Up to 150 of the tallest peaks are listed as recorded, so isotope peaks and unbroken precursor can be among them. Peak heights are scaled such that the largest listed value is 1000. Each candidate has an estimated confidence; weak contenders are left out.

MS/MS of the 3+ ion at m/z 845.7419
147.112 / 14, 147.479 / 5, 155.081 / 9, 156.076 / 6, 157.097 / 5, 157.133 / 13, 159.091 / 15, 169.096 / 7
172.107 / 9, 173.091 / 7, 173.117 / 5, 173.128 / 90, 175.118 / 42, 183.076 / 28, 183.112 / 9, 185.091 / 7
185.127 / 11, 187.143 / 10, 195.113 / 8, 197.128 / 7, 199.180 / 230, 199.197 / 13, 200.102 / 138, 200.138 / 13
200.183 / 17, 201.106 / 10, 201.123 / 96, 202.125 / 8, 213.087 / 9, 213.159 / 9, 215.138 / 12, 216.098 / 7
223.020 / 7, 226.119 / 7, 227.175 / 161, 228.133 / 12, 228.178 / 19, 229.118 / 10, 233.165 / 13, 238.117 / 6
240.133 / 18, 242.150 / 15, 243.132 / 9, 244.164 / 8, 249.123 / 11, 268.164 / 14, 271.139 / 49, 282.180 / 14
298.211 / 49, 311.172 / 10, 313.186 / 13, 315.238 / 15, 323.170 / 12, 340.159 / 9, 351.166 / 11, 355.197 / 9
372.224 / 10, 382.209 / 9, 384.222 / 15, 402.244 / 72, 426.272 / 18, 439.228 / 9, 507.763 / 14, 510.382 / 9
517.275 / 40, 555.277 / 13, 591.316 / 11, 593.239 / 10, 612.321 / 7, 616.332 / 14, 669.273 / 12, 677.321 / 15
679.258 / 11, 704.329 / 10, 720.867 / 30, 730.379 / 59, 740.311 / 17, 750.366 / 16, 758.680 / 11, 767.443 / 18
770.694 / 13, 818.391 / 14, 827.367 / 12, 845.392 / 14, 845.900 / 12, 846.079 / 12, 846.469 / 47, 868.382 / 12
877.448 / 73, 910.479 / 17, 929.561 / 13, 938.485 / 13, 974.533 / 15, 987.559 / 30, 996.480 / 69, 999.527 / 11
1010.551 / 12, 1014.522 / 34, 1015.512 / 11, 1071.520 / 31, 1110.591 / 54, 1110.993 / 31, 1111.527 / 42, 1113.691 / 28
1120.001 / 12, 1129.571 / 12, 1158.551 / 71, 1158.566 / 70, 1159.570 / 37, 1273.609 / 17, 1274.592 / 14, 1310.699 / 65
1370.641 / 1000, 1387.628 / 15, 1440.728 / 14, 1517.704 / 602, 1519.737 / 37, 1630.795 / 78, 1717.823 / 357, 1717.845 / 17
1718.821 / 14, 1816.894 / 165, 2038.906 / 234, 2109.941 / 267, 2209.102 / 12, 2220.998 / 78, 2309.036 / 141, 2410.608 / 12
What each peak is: 175.118: y1 | 402.244: y3 | 517.275: y4 | 616.332: y5 | 730.379: y6 | 877.448: y7 | 439.228: y7++ | 1014.522: y8 | 507.763: y8++ | 1071.520: y9 | 1158.566: y10 | 1273.609: y11 | 1370.641: y12 | 1517.704: y13 | 1630.795: y14 | 1717.823: y15 | 1816.894: y16 | 2038.906: y17 | 2109.941: y18 | 2309.036: y20 | 227.175: b2 | 298.211: b3 | 426.272: b4 | 818.391: b7 | 677.321: y12-NH3++ | 750.366: y13-H2O++ | 2220.998: y19-NH3 | 1110.993: y19-NH3++ | 199.180: a2 | 157.133: internal-IA-CO | 172.107: internal-AQ-CO | 173.128: internal-SI-CO | 183.112: internal-SI-H2O | 185.091: internal-PD-CO | 185.127: internal-IA | 200.102: internal-AQ | 200.138: internal-NI-CO | 201.123: internal-SI | 213.087: internal-PD | 228.133: internal-NI | 271.139: internal-AQA | 313.186: internal-IAQ | 384.222: internal-IAQA | 201.106: internal-AQ iso1 | 202.125: internal-SI iso1 | 228.178: b2 iso1 | 1159.570: y10 iso1 | 1718.821: y15 iso1
ID: LIAQAC[Cysteinyl]VSIFPDSGHFNVDNIR
Reliability: strong, 90%
PTMs: cysteinylation on C6; Elemental formula: C110H171N31O34S2; Calculated mass: 2534.2046 Da; Error: -0.3 ppm; Cleavages seen: 19 of 21; Taxon: Homo sapiens

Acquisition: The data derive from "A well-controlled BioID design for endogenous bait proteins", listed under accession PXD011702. Sample source (organism): Homo sapiens. HCT116 cells, doxorubicin 1 µM and biotin 50 µM for 24 h, RIPA lysis, streptavidin bead enrichment of biotinylated proteins, on-bead trypsin digestion, label-free LC-MS/MS on Q Exactive (HCD). Sample conditions: strain: HCT116; material: cells; treatment: doxorubicin and biotin; dose: doxorubicin 1 µM; biotin 50 µM; time: 24 h; medium: McCoy's 5A with dialyzed FBS; extract: streptavidin enrichment of biotinylated proteins. Protease: trypsin. Spectra from Q Exactive. The peak lists were processed by MaxQuant, which moves fragments of known charge to their 1+ m/z.